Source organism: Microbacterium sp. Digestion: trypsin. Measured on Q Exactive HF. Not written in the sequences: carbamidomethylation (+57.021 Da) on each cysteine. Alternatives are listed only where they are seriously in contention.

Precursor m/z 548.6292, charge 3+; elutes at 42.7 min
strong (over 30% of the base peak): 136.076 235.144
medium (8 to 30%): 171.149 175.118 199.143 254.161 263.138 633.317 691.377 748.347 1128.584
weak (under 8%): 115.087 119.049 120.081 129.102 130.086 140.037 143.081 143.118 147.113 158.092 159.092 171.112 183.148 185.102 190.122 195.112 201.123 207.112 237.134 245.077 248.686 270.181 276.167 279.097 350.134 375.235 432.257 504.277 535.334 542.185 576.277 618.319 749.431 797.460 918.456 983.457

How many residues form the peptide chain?
It contains 14 residues.

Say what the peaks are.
{"y1+": 175.118, "y2+": 276.167, "y3+": 375.235, "y4+": 504.277, "y5+": 633.317, "y6+": 748.347, "y8+": 918.456, "y10+": 1128.584, "y12++": 691.377, "b2+": 263.138, "b7+": 797.460, "y1-NH3+": 158.092, "a2+": 235.144, "internal AV-CO": 143.118, "internal AV": 171.112, "internal VT": 201.123, "internal DE": 245.077, "internal PR": 254.161, "internal PRPLA": 535.334, "imm. Y": 136.076}

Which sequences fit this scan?
YVPRPLAVDEEVTR
Probability correct: 0.99